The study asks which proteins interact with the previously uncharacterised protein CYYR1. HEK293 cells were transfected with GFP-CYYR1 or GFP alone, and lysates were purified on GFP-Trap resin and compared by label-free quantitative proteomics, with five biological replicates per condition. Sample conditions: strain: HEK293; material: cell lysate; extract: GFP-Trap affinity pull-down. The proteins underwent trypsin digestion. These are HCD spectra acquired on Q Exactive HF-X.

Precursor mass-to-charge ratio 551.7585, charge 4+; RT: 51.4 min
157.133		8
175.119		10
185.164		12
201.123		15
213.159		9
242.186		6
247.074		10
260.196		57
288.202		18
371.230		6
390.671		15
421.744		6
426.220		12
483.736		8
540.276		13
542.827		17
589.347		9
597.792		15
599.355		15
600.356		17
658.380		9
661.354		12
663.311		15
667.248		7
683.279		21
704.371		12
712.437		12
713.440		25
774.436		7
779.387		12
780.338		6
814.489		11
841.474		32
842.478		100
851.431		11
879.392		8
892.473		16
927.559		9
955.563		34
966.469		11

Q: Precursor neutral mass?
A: 2203.005 Da [(m/z − 1.00728) × 4].

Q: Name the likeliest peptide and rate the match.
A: IACHEEPVMDLDFDSQKAR
Probability: 99%

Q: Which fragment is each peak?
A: a2+ 157.133 | y1+ 175.119 | b7++ 390.671 | y7++ 426.220 | y8++ 483.736 | y9++ 540.276 | y5+ 589.347 | y10++ 597.792 | y11++ 663.311 | b6+ 683.279 | y6+ 704.371 | b7+ 780.338 | y7+ 851.431 | b8+ 879.392 | y8+ 966.469

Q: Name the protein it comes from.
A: Guanine nucleotide-binding protein subunit beta-like protein 1 (GNB1L, Q9BYB4), residues 204 to 222.

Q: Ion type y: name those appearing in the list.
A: y1, y5, y6, y7, y8, y9, y10 and y11.